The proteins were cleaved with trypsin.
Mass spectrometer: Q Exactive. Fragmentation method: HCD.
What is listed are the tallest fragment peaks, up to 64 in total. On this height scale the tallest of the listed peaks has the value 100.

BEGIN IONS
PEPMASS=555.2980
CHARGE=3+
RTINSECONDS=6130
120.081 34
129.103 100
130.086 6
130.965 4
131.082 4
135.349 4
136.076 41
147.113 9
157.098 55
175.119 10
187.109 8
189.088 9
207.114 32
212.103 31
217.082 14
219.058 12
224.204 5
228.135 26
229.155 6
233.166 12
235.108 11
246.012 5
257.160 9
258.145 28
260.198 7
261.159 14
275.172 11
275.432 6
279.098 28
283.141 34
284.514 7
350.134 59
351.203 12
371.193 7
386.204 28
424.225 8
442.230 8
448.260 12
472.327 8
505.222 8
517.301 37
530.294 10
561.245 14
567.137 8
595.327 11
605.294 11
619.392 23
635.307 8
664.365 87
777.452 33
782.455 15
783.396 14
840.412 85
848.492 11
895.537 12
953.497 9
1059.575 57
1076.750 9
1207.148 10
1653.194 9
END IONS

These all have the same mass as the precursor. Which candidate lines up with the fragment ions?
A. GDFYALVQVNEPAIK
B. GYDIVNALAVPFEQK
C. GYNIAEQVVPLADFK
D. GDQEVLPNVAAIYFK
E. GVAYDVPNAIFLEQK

E, that is, GVAYDVPNAIFLEQK.

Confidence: almost certain
Peak annotations: imm. F at 120.081, a2 at 129.103, y1-NH3 at 130.086, imm. Y at 136.076, y1 at 147.113, b2 at 157.098, int. AY-CO at 207.114, int. PN at 212.103, b3 at 228.135, int. IF-CO at 233.166, int. AY at 235.108, y2-H2O at 257.160, y2-NH3 at 258.145, int. IF at 261.159, y2 at 275.172, int. YD at 279.098, int. PNA at 283.141, int. AYD at 350.134, int. LEQ at 371.193, y3-H2O at 386.204, y4 at 517.301, y9 2+ at 530.294, b6 at 605.294, y5 at 664.365, y6 at 777.452, y7 at 848.492, y9 at 1059.575
Apparently also in the isolation window: GTLGGMFGMLK (2+, m/z 556.29): y2 at 260.198, y4 at 448.260, y5 at 595.327, y7 at 783.396, y8 at 840.412, y9 at 953.497